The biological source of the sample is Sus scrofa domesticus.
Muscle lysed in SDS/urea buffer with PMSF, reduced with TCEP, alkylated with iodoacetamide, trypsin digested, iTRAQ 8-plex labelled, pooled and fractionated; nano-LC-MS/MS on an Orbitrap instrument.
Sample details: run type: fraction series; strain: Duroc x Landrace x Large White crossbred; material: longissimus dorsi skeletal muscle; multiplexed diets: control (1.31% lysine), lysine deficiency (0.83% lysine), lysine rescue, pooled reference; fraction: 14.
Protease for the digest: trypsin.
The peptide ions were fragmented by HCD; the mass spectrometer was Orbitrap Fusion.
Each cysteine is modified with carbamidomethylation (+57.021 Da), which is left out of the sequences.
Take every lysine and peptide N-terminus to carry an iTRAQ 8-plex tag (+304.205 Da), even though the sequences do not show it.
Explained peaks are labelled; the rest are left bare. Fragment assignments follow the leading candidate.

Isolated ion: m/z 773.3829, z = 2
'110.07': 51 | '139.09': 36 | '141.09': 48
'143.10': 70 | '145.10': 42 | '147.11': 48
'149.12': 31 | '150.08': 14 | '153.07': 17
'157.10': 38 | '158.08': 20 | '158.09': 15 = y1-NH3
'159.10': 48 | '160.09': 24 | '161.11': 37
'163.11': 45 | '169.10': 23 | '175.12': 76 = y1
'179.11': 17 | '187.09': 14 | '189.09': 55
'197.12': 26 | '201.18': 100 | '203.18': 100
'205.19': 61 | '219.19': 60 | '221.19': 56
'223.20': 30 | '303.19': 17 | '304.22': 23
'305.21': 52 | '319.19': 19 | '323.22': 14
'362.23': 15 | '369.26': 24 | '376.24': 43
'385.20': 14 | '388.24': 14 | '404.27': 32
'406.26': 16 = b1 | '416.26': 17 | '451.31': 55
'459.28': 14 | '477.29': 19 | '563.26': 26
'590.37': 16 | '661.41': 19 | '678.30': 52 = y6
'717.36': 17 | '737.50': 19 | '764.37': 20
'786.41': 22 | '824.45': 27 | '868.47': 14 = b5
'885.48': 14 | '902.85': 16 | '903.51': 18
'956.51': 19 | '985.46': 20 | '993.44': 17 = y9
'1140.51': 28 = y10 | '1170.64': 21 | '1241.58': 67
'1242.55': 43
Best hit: TFTVDCSQAGR
Estimated confidence: 70%
Competing matches: something unlisted, 30%